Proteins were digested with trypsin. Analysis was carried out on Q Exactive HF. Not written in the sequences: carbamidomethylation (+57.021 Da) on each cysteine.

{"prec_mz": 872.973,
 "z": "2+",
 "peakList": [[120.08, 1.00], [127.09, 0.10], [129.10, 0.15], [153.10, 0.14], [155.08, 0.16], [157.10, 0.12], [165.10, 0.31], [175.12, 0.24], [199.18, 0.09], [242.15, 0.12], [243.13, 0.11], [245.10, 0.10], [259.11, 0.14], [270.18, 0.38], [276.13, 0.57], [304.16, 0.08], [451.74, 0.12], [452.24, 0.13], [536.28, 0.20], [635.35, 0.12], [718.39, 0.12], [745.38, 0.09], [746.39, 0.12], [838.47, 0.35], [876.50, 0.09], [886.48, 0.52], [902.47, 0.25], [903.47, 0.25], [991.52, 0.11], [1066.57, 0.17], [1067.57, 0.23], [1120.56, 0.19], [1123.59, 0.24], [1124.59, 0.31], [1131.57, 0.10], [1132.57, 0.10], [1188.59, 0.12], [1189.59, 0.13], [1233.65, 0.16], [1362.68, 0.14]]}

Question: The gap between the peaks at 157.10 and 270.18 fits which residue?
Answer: Measured gap 113.08 versus residue mass 113.08: a match to leucine or isoleucine (L/I).

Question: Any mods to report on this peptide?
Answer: No modifications to list.

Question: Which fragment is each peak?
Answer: immonium F (120.08), a_2 (129.10), b_2 (157.10), b_3 (270.18), y_4 (536.28), y_5 (635.35), y_6-NH3 (746.39), y_8 (991.52), y_9 (1120.56), y_10 (1233.65), y_11 (1362.68)

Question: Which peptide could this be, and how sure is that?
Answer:
* GVLLEIEDLQVNQFK (90%)

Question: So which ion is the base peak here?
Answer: The ion immonium F gives the peak at m/z 120.08; it corresponds to the immonium ion of phenylalanine.

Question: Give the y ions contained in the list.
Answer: y4, y5, y8, y9, y10 and y11.

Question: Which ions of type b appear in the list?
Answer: b2 and b3.